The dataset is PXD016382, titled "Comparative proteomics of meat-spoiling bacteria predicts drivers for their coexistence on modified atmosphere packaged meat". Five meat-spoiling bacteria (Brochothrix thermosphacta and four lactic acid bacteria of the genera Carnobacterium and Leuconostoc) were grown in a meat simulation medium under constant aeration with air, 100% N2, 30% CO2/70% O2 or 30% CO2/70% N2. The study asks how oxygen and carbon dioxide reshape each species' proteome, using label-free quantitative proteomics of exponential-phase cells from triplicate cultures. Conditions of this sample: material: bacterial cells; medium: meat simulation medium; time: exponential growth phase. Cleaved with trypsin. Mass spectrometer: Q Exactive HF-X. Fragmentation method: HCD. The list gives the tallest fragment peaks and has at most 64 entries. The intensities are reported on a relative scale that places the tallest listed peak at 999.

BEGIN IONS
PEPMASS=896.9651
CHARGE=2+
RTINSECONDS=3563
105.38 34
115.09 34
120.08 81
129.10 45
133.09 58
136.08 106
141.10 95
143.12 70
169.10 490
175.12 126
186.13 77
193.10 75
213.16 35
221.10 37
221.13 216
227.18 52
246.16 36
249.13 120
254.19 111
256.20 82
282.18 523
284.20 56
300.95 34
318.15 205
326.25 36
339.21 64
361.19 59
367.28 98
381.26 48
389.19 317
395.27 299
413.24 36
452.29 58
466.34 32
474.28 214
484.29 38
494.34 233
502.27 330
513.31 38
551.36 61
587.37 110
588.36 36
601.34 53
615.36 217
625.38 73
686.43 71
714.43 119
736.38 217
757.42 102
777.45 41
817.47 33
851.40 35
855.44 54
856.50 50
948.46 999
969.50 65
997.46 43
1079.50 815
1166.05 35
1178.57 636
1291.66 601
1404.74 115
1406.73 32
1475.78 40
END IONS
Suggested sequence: GYPAILVMPDTMSIER (secure, 99%)
Elemental formula: C79H129N19O24S2 | Theoretical neutral mass: 1791.8899 Da | Cleavages seen: 10 of 15 | Source protein: Cysteine synthase (cysK, A0AAW8R609) | Residues: 88-103 | Residues whose order the peaks leave open: G1-Y2, T11-E15
Annotated peaks:
imm. Y	136.08
int(PA-CO)	141.10
int(PA)	169.10
y1	175.12
a2	193.10
int(LV)	213.16
b2	221.10
int(IL)	227.18
int(PAI)	282.18
b3	318.15
int(ILV)	326.25
a4	361.19
b4	389.19
int(PAIL)	395.27
a5	474.28
int(PAILV)	494.34
b5	502.27
a6	587.37
b6	615.36
int(PAILVM)	625.38
a7	686.43
b7	714.43
y6	736.38
y7	851.40
y8	948.46
y9	1079.50
y10	1178.57
y11	1291.66
y12	1404.74
y13	1475.78